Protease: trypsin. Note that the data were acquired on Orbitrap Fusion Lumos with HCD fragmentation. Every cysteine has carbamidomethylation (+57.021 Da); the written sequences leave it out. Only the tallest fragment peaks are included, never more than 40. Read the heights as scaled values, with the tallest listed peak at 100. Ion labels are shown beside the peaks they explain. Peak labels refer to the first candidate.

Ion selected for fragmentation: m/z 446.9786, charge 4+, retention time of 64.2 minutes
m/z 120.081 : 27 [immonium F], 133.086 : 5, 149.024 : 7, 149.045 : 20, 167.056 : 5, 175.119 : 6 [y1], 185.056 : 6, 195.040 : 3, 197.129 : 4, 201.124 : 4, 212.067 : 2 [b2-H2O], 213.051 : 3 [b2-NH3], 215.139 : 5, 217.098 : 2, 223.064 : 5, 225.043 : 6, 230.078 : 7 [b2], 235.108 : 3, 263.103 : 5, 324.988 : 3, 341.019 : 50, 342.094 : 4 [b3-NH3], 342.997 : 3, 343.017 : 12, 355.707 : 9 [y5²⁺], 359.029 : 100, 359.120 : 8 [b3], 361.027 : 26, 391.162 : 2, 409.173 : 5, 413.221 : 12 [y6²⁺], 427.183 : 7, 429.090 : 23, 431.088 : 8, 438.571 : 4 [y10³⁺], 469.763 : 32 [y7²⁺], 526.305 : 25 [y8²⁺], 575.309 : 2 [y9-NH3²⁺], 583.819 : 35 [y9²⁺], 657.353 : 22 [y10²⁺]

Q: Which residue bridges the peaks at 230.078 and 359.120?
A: The gap is 129.042, which matches glutamate (E), residue mass 129.043.

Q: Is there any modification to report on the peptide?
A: No modification to report.

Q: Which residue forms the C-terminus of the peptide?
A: Arginine (R)

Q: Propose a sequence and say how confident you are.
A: {"DNEIFDIIDREHLR": "secure"}

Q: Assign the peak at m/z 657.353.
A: The m/z 657.353 peak is y10²⁺, meaning the last 10 residues (FDIIDREHLR), charge 2+.

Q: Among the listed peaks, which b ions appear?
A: b2 and b3.

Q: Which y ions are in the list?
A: y1, y5, y6, y7, y8, y9 and y10.